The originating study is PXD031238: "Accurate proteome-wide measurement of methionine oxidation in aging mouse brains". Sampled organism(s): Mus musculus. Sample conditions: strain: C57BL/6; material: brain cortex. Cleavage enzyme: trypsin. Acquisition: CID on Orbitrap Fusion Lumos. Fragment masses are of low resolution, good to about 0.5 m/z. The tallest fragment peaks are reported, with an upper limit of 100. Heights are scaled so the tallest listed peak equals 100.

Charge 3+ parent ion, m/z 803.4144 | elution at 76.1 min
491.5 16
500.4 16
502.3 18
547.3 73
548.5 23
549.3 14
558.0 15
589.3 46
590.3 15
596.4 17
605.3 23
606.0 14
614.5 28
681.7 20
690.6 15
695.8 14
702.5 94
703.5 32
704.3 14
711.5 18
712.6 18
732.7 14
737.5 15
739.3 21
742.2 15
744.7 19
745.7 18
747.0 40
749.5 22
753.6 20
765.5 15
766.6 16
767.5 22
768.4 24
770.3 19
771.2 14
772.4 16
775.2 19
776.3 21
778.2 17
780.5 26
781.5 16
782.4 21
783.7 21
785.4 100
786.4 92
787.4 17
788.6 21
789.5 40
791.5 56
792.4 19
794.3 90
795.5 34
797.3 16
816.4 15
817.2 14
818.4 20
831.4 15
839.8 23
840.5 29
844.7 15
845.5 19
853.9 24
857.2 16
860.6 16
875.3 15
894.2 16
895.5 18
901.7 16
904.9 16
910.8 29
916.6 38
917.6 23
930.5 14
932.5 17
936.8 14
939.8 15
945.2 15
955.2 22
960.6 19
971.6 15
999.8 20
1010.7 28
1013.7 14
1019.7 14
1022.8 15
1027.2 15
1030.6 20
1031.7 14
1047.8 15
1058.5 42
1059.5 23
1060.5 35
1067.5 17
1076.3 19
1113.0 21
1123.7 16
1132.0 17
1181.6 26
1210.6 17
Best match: EKIETELRDIC(triox)NDVLSLLEK [high]
Modifications: trioxidation on C11
Formula: C101H174N26O39S
Calculated monoisotopic mass: 2407.2152 Da
Cleavages seen: 9 of 19
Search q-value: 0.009
From protein: 14-3-3 protein zeta/delta (Ywhaz, P63101)
Protein's organism: Mus musculus
Observed mass: 2407.221 Da
Ion assignments:
502.3 y_4
589.3 y_5
702.5 y_6
916.6 y_8
1030.6 y_9
1181.6 y_10
955.2 y_16++
1019.7 y_17++
1076.3 y_18++
614.5 b_10++
747.0 b_12++
853.9 b_14++
500.4 b_4 or b_8++
1010.7 b_17++ or y_17-H2O++
590.3 y_5 M+1
703.5 y_6 M+1
917.6 y_8 M+1
1031.7 y_9 M+1